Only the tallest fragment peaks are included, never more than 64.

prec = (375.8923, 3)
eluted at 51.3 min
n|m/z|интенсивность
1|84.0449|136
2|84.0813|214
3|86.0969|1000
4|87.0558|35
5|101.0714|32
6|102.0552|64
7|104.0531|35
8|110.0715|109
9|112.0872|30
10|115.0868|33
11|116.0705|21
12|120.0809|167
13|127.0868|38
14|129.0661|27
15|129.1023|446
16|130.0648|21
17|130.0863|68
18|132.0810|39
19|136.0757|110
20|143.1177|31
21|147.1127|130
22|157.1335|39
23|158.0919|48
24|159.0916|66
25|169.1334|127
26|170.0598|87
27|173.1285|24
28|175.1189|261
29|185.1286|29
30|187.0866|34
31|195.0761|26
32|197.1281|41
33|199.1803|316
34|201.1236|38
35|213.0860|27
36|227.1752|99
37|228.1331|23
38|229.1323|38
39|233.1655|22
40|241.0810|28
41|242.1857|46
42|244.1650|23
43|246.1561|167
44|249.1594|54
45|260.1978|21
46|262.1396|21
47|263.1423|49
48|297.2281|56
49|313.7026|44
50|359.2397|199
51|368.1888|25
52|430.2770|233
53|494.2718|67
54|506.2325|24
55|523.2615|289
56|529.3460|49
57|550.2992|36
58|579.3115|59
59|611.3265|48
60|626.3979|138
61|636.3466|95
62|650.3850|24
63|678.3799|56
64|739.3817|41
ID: EELKPVALAR
Certainty: secure, 99%
Molecular formula: C50H88N14O15 | Error: -0.3 ppm | Explained intensity: 46% | Bond coverage: 6 of 9 | Source protein: Lipoamide acyltransferase component of branched-chain alpha-keto acid dehydrogenase complex, mitochondrial (Dbt, P53395) | Taxon: Mus musculus | Residues the ladder does not order: E1-K4
Fragment assignments: y(1)+ = 175.12; y(2)+ = 246.16; y(3)+ = 359.24; y(4)+ = 430.28; y(5)+ = 529.35; y(6)+ = 626.40; y(6)++ = 313.70; y(1)-NH3+ = 158.09; y(2)-NH3+ = 229.13; b(2)-H2O+ = 241.08; b(5)-H2O+ = 579.31; b(6)-H2O+ = 678.38; a(1)+ = 102.06; imm E-H2O = 84.04; imm K-NH3 = 84.08; imm L/I = 86.10; imm R-NH3 = 112.09

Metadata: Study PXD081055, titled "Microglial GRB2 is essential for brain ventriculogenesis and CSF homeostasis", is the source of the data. Species sampled: Mus musculus. Sample details: material: whole brain; genotype: wild type (Grb2 fl/fl control). Digested with trypsin. The instrument in this experiment was Q Exactive Plus; ions were fragmented by HCD.